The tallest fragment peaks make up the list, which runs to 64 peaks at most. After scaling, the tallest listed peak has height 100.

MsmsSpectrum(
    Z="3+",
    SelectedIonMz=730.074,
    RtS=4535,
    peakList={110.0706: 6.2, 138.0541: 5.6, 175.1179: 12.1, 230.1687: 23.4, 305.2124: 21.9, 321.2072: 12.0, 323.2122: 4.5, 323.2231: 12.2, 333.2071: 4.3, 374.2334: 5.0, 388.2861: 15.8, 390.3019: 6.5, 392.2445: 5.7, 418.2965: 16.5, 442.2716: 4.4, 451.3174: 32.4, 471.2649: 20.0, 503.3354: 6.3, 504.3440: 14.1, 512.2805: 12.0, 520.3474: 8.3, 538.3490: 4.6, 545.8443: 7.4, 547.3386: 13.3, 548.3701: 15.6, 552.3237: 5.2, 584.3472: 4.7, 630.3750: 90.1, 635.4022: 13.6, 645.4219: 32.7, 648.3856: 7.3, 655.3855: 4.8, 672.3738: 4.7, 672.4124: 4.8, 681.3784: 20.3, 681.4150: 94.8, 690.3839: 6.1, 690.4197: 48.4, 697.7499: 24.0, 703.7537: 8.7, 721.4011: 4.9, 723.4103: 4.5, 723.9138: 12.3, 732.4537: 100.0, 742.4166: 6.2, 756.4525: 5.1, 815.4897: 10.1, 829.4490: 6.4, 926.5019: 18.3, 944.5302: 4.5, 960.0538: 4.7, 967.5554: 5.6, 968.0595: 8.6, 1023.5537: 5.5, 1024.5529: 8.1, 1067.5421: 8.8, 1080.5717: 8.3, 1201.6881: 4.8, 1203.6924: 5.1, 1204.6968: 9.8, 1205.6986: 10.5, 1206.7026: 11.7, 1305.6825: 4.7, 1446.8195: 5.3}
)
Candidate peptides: no reliable match
Precursor neutral mass: 2187.200 Da

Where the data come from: Sample conditions: fraction: 7. Peptides were generated by digestion with trypsin. Fragmentation mode: HCD.